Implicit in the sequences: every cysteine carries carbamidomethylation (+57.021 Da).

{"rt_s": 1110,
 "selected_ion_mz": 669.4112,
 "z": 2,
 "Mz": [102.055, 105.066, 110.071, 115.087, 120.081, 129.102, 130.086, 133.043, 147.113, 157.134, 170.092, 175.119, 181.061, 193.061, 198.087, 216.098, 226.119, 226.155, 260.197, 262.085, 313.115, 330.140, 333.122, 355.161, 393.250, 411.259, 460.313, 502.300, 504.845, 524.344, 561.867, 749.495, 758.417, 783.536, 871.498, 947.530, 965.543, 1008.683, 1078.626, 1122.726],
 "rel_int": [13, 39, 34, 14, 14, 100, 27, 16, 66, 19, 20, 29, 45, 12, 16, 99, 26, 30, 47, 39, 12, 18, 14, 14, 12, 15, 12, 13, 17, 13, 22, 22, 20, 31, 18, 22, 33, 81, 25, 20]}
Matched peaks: y1-H2O (129.102), b2 (216.098), y9 (1008.683), y1 (147.113), y2 (260.197), b9 (965.543), y7 (783.536), PK internal (226.155), y1-NH3 (130.086), b10 (1078.626), y10(2+) (561.867), b9-H2O (947.530), y10 (1122.726), b3 (330.140), y9(2+) (504.845), b2-H2O (198.087), LPLS internal (411.259), PLSIL internal (524.344), y4 (460.313), b3-NH3 (313.115)
Rank 1: SQNPKLPLSILK (confident, 99%)
Modifications: none | Chemical formula: C61H108N16O17 | Theoretical neutral mass: 1336.8078 Da | Cleavages seen: 7 of 11 | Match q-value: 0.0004 | Termini: one end was not made by the enzyme

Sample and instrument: Digested with trypsin. Which instrument? Orbitrap Exploris 480.